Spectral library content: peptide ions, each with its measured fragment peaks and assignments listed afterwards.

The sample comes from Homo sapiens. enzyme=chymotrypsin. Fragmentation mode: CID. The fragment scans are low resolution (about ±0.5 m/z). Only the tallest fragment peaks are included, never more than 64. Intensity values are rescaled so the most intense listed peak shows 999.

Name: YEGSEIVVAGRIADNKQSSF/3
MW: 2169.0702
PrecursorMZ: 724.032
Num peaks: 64
265.12 131 a2
293.07 160 b2
437.30 60 b4
442.29 46
478.15 56
514.28 46
520.13 55
541.40 62
542.39 63
559.23 87
581.13 42
607.50 41
611.65 74
621.04 41
633.20 50
647.27 62
647.96 72
657.98 57
659.37 89
662.96 53
678.58 47
680.60 43
683.20 41
686.50 45
697.16 118 y13 2+
698.35 54
702.12 53
704.86 63
706.37 202
707.55 82
710.50 107 y6
711.79 79
715.21 176
716.24 74
746.56 80 y14 2+
775.75 111
792.68 53
800.04 51
803.18 187 y15 2+
812.81 57
857.99 48
859.66 351
865.40 42
868.01 64
872.26 48
875.14 47
891.14 60
898.46 47
910.85 113 y17 2+
911.61 66
915.78 75
930.36 60
931.05 40
939.74 999 y18 2+
940.63 375
941.38 58
942.75 47
972.62 95
988.31 70
995.51 53
1003.29 47
1004.39 90 y19 2+
1032.52 64
1061.82 51
Certainty: 99%

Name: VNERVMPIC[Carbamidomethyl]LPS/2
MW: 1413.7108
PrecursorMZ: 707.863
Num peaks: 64
203.19 86 y2
316.27 160 y3
485.03 119
542.30 192
550.51 105
570.87 90
575.86 93
577.68 98
580.46 230
598.27 93 b5
606.88 475 b10 2+
609.73 107
614.13 142
616.28 176
617.17 121
627.18 143
627.99 94
633.52 94
642.41 225
647.30 85
655.51 169
656.25 107
664.66 192
671.28 100
672.52 175
675.11 116
682.21 139
686.39 857 y6
687.74 174
689.41 349
690.25 265
692.20 184
693.13 114
696.58 225
698.70 308 p-H2O 2+
699.60 107
725.08 85
729.35 999 b6
730.49 253 b6 M+1
805.03 88
812.62 84
835.79 87
837.91 194
843.10 177
853.95 158
855.06 91
867.05 105
872.76 101
876.99 106
903.72 150
904.48 103
911.13 97
920.84 85
929.49 91
939.59 238 b8
940.59 94 b8 M+1
959.12 104
962.49 91
979.60 137
1060.58 90
1075.54 98
1099.55 281 b9
1212.61 962 b10
1213.67 353 b10 M+1
Certainty: 99%

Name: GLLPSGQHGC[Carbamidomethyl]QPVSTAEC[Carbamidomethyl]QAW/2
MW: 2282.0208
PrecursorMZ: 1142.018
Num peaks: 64
471.17 75
524.24 107
564.08 94
657.17 67
712.22 98
773.20 60
790.31 92 b8
840.86 71
852.28 181
853.09 63
870.32 125
873.31 128
897.50 64
929.53 62
952.44 284 y8
956.10 110
958.68 161
968.50 160
970.09 87
973.37 80
983.81 63
991.92 77
992.70 99
994.65 105
996.53 116
1000.47 999 y18 2+
1002.72 69
1004.39 65 b19 2+
1007.41 86 b10
1022.23 153
1026.86 60
1030.93 164
1038.97 86
1040.06 733 b20 2+
1045.04 82
1055.53 92
1065.23 110
1077.66 132
1090.48 120
1092.71 104
1115.30 63
1117.58 107 b11-H2O
1118.44 96 b11-H2O M+1
1122.26 81
1123.28 90
1124.35 64
1154.41 88
1184.10 151
1215.30 74
1228.68 88
1258.24 74
1276.51 169 y11
1323.26 120
1331.61 326 b13
1332.56 129 b13 M+1
1355.03 90
1372.57 67
1418.61 82 b14 or y12-H2O
1425.35 79
1436.32 78
1551.71 69
1590.83 215 b16
1719.83 151 b17
1740.58 88
Certainty: 99%